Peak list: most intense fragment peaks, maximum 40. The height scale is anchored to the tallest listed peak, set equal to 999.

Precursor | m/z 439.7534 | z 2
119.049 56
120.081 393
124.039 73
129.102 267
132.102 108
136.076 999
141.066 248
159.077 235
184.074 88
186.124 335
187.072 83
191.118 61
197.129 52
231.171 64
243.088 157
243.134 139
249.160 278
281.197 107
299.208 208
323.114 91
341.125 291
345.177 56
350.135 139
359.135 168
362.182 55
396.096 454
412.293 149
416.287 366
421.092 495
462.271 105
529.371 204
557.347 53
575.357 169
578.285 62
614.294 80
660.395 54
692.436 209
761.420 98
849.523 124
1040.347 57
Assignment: GEYLGKLV
ID confidence: near certain
PTMs: none
Error: +1.5 ppm
Explained intensity: 38%
Bond coverage: 5 of 7
Taxon: Homo sapiens
Neutral mass: 877.492 Da
Order not fixed by the main ion series: G1-E2, G5-K6
Assignments: 136.076 Y immonium; 159.077 a2; 187.072 b2; 231.171 y2; 299.208 LGK internal; 350.135 b3; 412.293 LGKL internal; 416.287 y4; 462.271 YLGK internal; 529.371 y5; 692.436 y6; 761.420 b7

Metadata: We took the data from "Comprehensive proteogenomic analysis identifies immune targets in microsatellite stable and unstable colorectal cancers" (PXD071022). This sample is of Homo sapiens origin. Sample details: material: primary tumor tissue (large intestine); clinical group: colorectal adenocarcinoma; extract: HLA class I peptides (W6/32 immunoprecipitation). Digestion: none; peptides measured without protease treatment. For these measurements the instrument was Orbitrap Ascend.